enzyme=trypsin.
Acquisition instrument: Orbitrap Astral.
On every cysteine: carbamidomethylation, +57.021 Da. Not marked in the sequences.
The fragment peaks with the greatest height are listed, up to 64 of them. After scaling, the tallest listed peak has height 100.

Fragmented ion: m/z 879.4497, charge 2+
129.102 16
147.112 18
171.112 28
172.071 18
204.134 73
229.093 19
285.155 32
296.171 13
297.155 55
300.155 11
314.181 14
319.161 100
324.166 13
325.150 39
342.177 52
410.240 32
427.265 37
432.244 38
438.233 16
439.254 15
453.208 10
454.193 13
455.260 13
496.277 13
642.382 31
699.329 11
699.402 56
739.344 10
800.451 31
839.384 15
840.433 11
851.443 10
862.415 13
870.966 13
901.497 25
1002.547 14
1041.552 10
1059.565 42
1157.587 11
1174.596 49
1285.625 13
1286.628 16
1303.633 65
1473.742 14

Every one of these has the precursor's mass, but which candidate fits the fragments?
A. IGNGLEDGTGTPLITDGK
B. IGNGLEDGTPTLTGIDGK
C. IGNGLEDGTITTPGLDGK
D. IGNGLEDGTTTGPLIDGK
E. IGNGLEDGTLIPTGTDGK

D - IGNGLEDGTTTGPLIDGK. The counts of b and y ions that match are 14 for A, 15 for B, 15 for C, 18 for D and 14 for E.

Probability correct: 0.99
Fragment matches:
- 319.161: y3+
- 204.134: y2+
- 1303.633: y13+
- 699.402: y7+
- 342.177: b4+
- 1174.596: y12+
- 1059.565: y11+
- 325.150: b4-NH3+
- 432.244: y4+
- 427.265: a5+
- 285.155: b3+
- 800.451: y8+
- 642.382: y6+
- 171.112: b2+
- 901.497: y9+
- 229.093: int GNG
- 172.071: int GN
- 147.112: y1+
- 438.233: b5-NH3+
- 129.102: y1-H2O+
- 1286.628: y13-H2O+ iso1
- 839.384: b9-H2O+
- 439.254: int PLID
- 1002.547: y10+
- 1473.742: y15+
- 314.181: a4+
- 496.277: int PLIDG
- 455.260: b5+
- 1285.625: y13-H2O+
- 324.166: b4-H2O+
- 300.155: int GLE
- 699.329: b7+
- 1041.552: y11-H2O+